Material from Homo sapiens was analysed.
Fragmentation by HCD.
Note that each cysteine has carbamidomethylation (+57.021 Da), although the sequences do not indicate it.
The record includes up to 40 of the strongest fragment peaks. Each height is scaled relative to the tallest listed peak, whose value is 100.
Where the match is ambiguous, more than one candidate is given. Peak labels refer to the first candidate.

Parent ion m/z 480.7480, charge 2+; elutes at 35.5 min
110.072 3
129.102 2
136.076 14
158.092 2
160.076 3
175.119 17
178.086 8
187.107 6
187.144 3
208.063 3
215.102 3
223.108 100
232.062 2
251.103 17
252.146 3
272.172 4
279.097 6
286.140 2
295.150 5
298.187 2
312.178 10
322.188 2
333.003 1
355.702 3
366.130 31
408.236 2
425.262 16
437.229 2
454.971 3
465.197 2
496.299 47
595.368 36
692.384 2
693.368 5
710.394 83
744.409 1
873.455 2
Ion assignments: 110.072 imm. H, 136.076 imm. Y, 158.092 y(1)-17, 175.119 y(1), 187.107 int DV-28, 215.102 int DV, 223.108 a(2), 251.103 b(2), 279.097 int YD, 286.140 int DVA, 295.150 y(2)-17, 298.187 y(5)^2, 312.178 y(2), 322.188 int ALH, 355.702 y(6)^2, 366.130 b(3), 408.236 y(3)-17, 425.262 y(3), 437.229 y(7)^2, 465.197 b(4), 496.299 y(4), 595.368 y(5), 692.384 y(6)-18, 693.368 y(6)-17, 710.394 y(6), 873.455 y(7)
Ranked matches: {"SYDVALHR": "99%"}
Chemical formula: C42H65N13O13
Calculated monoisotopic mass: 959.4825 Da
Bond coverage: 7 of 7
Order not shown by the fragments: none